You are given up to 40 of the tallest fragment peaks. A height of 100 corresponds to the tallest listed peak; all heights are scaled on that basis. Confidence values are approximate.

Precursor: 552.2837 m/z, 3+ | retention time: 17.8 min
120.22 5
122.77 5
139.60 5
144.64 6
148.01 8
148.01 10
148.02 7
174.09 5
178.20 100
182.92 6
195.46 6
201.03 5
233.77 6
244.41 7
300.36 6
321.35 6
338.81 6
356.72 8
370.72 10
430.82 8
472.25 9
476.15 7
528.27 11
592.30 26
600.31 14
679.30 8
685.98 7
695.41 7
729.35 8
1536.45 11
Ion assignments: 472.25 y4, 600.31 y6, 729.35 y7, 370.72 b5 2+, 528.27 b8 2+, 592.30 b10 2+
Call: (tmt)-RGPAEGEEAGPAER
Posterior probability: 90%
Runners-up: none found
Elemental formula: C65[13C]4H112N21[15N]O25
Calculated mass: 1653.8274 Da
Precursor error: +1.2 ppm
Share of listed intensity explained: 24%
Backbone bonds with an ion: 4 of 13
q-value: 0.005
Stretches of unproven order: R1-E5, G6-E7, A9-G10, P11-R14

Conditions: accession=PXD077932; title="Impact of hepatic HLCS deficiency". The sample under study is from Mus musculus. Study of how liver-specific loss of the biotin ligase Hlcs, which removes all biotin-dependent carboxylation, changes the liver proteome. Livers of 24 h fasted Hlcs floxed mice injected with eGFP (control) or iCre virus were pooled in one TMT 10-plex set and fractionated into 24 fractions. Digest: trypsin. Data were collected with HCD fragmentation on Orbitrap Fusion Lumos.